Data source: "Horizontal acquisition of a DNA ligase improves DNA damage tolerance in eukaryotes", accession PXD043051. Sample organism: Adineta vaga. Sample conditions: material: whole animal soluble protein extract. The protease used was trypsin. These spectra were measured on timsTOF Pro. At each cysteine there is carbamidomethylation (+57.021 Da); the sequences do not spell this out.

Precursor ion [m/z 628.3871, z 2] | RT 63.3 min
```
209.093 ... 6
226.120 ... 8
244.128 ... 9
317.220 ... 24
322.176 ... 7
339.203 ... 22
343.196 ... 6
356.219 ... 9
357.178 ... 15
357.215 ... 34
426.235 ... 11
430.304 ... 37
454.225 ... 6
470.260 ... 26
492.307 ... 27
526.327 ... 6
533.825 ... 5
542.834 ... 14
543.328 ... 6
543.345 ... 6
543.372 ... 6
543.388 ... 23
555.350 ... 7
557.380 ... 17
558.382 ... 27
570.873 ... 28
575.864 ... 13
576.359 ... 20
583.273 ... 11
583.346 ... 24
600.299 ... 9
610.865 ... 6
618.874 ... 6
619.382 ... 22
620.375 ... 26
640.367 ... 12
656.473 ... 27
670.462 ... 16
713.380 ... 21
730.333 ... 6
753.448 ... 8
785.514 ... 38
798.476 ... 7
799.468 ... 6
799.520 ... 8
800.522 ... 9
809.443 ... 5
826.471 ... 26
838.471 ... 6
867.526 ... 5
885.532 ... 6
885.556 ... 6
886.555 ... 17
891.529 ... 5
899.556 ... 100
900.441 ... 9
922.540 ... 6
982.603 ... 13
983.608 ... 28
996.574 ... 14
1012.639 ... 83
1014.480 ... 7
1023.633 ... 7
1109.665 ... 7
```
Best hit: DKLNELLIGLK (almost certain, 99%)
PTMs: none
Elemental formula: C57H102N14O17
Calculated mass: 1254.7547 Da
Cleavages seen: 10 of 10
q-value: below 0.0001
Precursor neutral mass: 1254.760 Da
Fragment annotation: 317.220: y3; 430.304: y4; 543.388: y5; 656.473: y6; 785.514: y7; 899.556: y8; 1012.639: y9; 570.873: y10(2+); 244.128: b2; 357.215: b3; 600.299: b5; 713.380: b6; 826.471: b7; 996.574: b9; 1109.665: b10; 226.120: b2-H2O; 339.203: b3-H2O; 454.225: b4-NH3; 583.273: b5-NH3; 809.443: b7-NH3; 922.540: b8-NH3; 798.476: a7; 619.382: precursor-H2O(2+); 356.219: int ELL; 357.178: int LNE; 470.260: int LNEL